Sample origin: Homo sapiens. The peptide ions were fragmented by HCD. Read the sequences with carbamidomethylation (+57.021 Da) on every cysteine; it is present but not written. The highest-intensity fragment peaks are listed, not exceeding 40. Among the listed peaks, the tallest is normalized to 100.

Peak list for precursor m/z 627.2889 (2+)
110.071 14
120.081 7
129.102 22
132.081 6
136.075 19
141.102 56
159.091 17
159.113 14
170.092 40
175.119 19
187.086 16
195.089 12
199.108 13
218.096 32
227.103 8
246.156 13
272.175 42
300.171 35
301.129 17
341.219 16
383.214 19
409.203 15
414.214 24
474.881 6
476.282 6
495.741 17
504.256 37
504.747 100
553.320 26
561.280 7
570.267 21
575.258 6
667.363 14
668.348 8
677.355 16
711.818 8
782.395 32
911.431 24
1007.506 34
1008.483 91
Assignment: NMPENN(+0.98)GLHAR
Match confidence: 0.85
Could also be: NMPEN(+0.98)NGLHAR (0.10)
Modified residues: deamidation on N6
Theoretical neutral mass: 1252.5619 Da
Intensity explained: 47%
Protein: Lariat debranching enzyme (DBR1, Q9UK59)
Residues: 304-314
Species: Homo sapiens
Precursor neutral mass: 1252.563 Da
Fragment ions, assuming the first: 504.747 [y9++], 1008.483 [y9], 218.096 [a2], 782.395 [y7], 553.320 [y5], 911.431 [y8], 570.267 [y10++], 383.214 [y3], 175.119 [y1], 495.741 [y9-H2O++], 110.071 [imm. H], 246.156 [y2], 199.108 [internal PE-CO], 668.348 [y6], 227.103 [internal PE]